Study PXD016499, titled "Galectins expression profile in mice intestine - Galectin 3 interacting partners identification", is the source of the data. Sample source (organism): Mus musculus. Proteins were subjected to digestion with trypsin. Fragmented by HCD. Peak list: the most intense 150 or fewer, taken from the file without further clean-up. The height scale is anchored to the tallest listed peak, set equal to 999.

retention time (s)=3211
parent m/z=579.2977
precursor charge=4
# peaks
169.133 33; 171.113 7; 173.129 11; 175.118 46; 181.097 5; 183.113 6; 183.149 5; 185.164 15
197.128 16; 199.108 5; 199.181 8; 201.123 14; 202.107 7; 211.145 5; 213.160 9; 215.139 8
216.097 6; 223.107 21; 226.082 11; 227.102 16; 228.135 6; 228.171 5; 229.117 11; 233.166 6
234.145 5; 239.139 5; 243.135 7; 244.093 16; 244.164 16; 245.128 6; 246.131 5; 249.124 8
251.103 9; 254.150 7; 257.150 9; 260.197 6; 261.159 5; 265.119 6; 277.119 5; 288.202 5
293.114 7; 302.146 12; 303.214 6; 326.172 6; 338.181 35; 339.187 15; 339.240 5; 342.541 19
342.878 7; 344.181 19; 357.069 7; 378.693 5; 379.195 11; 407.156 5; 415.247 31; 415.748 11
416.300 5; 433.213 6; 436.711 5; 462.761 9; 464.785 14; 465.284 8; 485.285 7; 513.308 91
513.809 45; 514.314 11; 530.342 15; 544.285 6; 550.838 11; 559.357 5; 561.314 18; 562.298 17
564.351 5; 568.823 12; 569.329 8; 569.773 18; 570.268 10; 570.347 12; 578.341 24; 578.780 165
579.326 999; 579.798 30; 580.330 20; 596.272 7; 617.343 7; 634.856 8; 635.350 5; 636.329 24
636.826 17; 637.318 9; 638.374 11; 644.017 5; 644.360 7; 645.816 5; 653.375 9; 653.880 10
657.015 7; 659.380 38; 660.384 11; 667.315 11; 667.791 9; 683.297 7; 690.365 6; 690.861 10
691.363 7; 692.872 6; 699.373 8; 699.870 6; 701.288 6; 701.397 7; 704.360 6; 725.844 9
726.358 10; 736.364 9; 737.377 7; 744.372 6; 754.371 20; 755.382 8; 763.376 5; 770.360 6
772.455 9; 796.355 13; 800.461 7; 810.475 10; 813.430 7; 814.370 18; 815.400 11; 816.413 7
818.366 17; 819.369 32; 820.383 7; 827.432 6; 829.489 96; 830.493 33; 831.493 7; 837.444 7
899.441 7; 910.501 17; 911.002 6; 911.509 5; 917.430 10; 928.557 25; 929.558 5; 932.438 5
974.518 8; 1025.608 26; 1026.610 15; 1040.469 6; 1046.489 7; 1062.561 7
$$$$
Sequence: VKEFYSYENEPVGIENLKR (prob. 99%)
Molecular formula: C105H160N26O33
Monoisotopic mass: 2313.1641 Da
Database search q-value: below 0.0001
Taxon: Mus musculus
Measured neutral mass: 2313.162 Da
Stretches of unproven order: V1-K2, E3-S6, N9-E10, G13-I14
Assigned peaks: 829.489 y(7), 513.308 y(9)(2+), 175.118 y(1), 513.809 y(9)(2+) M+1, 659.380 y(5), 830.493 y(7) M+1, 415.247 y(7)(2+), 1025.608 y(9), 928.557 y(8), 754.371 b(6), 342.541 y(9)(3+), 1026.610 y(9) M+1, 530.342 y(4), 464.785 y(8)(2+), 568.823 y(10)-H2O(2+), 514.314 y(9)(2+) M+2, 660.384 y(5) M+1, 415.748 y(7)(2+) M+1, 690.861 y(12)-NH3(2+), 917.430 b(7), 736.364 b(6)-H2O, 569.329 y(10)-H2O(2+) M+1, 699.373 y(12)(2+), 465.284 y(8)(2+) M+1, 634.856 y(11)(2+), 899.441 b(7)-H2O, 691.363 y(12)-NH3(2+) M+1, 1046.489 b(8), 831.493 y(7) M+2, 254.150 int(PVG), 342.878 y(9)(3+) M+1, 303.214 y(2), 326.172 int(EPV), 690.365 y(12)-H2O(2+), 699.870 y(12)(2+) M+1, 929.558 y(8) M+1, 407.156 int(YEN), 416.300 y(3), 228.171 b(2), 211.145 b(2)-NH3